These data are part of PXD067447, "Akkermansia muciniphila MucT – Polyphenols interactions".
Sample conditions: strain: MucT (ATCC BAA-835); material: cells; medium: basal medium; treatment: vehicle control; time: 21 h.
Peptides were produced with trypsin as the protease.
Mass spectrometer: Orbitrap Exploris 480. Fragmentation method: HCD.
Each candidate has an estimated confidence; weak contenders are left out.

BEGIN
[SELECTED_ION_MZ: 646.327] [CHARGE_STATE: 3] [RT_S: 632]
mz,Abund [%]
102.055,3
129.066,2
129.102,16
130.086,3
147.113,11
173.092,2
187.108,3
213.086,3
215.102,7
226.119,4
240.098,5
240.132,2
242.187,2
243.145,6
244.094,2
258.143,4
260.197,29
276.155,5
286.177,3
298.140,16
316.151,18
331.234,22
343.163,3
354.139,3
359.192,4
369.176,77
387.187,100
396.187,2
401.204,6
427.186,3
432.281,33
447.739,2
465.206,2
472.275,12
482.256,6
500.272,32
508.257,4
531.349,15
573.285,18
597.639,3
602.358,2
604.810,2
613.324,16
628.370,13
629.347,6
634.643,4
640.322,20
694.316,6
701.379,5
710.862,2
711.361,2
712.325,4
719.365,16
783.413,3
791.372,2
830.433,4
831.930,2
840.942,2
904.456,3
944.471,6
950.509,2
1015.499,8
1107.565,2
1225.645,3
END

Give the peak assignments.
147.11 [y(1) +K]; 276.16 [y(2) +E]; 573.29 [y(5) +PAE]; 701.38 [y(6) +K]; 830.43 [y(7) +E]; 944.47 [y(8) +N]; 1015.50 [y(9) +A]; 508.26 [y(9)(2+)]; 1225.65 [y(11) +PL]; 613.32 [y(11)(2+)]; 719.37 [y(13)(2+) +PD]; 783.41 [y(14)(2+) +K]; 904.46 [y(16)(2+) +QN]; 712.33 [b(6)]; 129.10 [y(1)-H2O]; 130.09 [y(1)-NH3]; 258.14 [y(2)-H2O]; 387.19 [y(3)-H2O]; 604.81 [y(11)-NH3(2+)]; 710.86 [y(13)-NH3(2+)]; 831.93 [y(15)-NH3(2+)]; 240.10 [b(2)-H2O]; 354.14 [b(3)-H2O]; 694.32 [b(6)-H2O]; 791.37 [b(7)-H2O]; 396.19 [b(7)-H2O(2+)]; 102.06 [a(1)]; 640.32 [p-H2O(3+)]; 213.09 [int(PD)]; 243.15 [int(NK)]; 244.09 [int(NE)]; 298.14 [int(PAE)]; 711.36 [y(13)-NH3(2+) iso1]

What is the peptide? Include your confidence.
* EQNKPDPLANEKPAEEK (very high, 99%)

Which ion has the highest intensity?
That's y(3)-H2O at m/z 387.187, in other words the last 3 residues (EEK), charge 1+ after loss of water.